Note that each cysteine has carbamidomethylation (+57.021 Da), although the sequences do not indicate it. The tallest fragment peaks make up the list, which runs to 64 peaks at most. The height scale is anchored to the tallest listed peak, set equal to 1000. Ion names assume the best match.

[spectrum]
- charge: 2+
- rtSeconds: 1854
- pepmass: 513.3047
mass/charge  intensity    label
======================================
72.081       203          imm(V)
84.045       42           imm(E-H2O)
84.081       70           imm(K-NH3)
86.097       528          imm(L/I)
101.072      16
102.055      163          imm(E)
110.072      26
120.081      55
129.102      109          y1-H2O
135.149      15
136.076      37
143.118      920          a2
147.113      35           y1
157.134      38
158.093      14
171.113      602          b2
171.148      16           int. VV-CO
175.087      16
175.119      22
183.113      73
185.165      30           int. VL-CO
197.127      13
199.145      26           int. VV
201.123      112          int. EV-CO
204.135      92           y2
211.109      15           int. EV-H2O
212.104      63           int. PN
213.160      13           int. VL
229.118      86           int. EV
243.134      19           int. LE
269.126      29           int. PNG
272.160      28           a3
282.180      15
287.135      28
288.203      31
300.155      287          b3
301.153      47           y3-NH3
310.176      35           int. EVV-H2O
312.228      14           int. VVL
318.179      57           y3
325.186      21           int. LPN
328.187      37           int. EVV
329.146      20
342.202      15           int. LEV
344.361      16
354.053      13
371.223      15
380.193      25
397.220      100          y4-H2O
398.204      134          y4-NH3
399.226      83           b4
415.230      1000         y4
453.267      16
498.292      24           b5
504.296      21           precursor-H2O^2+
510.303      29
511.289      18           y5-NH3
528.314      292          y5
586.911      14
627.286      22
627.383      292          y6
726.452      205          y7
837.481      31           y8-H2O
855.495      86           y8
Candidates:
#1 GLEVVLPNGK [secure]
Molecular formula: C46H80N12O14
Calculated monoisotopic mass: 1024.5917 Da
Mass error: +3.1 ppm
Intensity explained: 91%
Bond coverage: 8 of 9
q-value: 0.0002
Organism: Anaerostipes caccae
Neutral mass: 1024.595 Da
Order not shown by the fragments: G1-L2

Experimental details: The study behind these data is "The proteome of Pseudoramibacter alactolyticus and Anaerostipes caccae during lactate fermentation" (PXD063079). The study covers Anaerostipes caccae and Pseudoramibacter alactolyticus. The sample: material: cells; time: mid-exponential phase. The sample was digested using trypsin. The instrument was Q Exactive, and the fragmentation method was HCD.